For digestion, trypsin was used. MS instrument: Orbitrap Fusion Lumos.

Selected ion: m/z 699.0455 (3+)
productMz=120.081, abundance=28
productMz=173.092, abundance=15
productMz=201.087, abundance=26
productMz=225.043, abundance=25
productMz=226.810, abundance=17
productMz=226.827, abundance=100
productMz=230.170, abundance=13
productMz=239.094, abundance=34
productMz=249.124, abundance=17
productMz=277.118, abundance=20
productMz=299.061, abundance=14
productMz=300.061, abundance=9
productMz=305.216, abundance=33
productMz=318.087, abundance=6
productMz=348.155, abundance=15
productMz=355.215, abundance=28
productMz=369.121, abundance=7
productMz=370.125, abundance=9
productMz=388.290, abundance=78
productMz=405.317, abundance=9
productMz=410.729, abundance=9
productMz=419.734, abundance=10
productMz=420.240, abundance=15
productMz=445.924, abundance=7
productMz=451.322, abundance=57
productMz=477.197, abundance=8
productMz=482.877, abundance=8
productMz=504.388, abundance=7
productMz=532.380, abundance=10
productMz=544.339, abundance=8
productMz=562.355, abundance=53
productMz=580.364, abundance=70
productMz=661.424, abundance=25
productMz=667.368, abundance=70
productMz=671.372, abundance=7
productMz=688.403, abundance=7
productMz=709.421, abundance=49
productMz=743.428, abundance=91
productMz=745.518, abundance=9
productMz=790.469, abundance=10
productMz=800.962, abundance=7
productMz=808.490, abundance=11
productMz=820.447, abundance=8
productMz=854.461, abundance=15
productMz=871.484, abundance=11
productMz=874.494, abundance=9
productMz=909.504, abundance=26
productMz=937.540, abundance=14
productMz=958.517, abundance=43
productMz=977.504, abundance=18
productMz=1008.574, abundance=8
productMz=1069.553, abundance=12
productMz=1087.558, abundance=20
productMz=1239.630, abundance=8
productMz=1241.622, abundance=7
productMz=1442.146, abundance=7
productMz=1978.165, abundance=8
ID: AEFEK[+304.2071]VESQYEK[+304.2071]
Match probability: 99%
Other possibilities: nothing close
Modified residues: a TMTpro tag on K5 and a TMTpro tag on K12 | Theoretical neutral mass: 2094.1130 Da | Mass error: +0.8 ppm | Matched intensity: 55% | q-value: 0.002 | Neutral mass: 2094.115 Da | Order taken from the database: A1-E2
Explained peaks: {"743.428": "y3", "580.364": "y2", "451.322": "y1", "562.355": "y2-H2O", "709.421": "internal FEK[+304.2071]", "958.517": "y5", "305.216": "whole tag", "120.081": "immonium F", "201.087": "b2", "909.504": "b5", "661.424": "internal EK[+304.2071]V", "1087.558": "y6", "277.118": "internal EF", "249.124": "internal EF-CO", "173.092": "a2", "348.155": "b3", "854.461": "y4-NH3", "1069.553": "y6-H2O", "808.490": "internal FEK[+304.2071]V", "871.484": "y4", "790.469": "internal EK[+304.2071]VE", "532.380": "internal K[+304.2071]V", "874.494": "y9++", "1008.574": "b6", "477.197": "b4", "800.962": "y8-H2O++"}